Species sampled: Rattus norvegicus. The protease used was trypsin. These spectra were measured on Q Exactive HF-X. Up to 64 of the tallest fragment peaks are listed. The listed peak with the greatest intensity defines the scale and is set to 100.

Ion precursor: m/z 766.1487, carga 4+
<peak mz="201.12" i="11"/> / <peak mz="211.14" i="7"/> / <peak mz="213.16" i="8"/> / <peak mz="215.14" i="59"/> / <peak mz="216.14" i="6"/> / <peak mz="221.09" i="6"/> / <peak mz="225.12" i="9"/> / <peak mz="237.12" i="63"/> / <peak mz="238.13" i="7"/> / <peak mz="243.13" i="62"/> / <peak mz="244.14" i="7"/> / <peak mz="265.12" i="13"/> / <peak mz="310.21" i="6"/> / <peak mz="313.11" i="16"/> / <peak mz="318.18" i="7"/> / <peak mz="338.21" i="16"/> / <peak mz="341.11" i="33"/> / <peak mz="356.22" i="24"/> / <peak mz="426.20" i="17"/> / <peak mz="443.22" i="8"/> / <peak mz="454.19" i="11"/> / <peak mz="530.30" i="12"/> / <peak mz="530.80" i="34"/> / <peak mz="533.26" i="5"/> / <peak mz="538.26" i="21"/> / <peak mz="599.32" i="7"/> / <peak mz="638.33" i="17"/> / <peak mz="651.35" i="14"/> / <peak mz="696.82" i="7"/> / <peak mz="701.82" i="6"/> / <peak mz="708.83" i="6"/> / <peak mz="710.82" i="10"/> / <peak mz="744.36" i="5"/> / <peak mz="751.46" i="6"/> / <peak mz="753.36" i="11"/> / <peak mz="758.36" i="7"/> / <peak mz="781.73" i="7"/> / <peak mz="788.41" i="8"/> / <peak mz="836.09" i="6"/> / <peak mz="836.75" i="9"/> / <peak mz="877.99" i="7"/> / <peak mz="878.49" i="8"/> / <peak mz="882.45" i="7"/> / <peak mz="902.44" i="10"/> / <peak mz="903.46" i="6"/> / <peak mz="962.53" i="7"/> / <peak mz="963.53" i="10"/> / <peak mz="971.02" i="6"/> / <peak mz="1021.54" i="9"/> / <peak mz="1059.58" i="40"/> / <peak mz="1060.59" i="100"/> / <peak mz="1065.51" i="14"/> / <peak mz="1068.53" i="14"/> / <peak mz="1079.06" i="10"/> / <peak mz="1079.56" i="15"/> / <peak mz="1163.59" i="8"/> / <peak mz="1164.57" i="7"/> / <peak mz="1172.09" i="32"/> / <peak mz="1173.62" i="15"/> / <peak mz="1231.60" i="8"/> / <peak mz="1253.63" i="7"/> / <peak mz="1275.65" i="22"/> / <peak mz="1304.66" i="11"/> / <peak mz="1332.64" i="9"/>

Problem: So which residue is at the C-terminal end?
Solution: K (lysine).

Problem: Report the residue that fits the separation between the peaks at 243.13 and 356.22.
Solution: Subtraction gives 113.09, which matches the residue mass of leucine or isoleucine (L/I) (113.08).

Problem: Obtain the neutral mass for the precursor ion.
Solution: 3060.566 Da. Working: subtract the proton mass 1.00728 from the m/z, then multiply by 4.

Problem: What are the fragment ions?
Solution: y3 318.18, y5 538.26, y6 651.35, y7 788.41, y8 902.44, y9 1065.51, y9++ 533.26, y11 1275.65, y11++ 638.33, y15++ 877.99, y17++ 971.02, y18++ 1021.54, y19++ 1079.06, y21++ 1172.09, y21+++ 781.73, y22++ 1253.63, y22+++ 836.09, b2 243.13, b3 356.22, y8-NH3++ 443.22, y21-NH3++ 1163.59, b2-H2O 225.12, b3-H2O 338.21, a2 215.14, y15++ isotope 878.49, y19++ isotope 1079.56

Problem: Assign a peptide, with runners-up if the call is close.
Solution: ELLVTYGEDTADRPLLPIYNHLGYGNK
Estimated confidence: high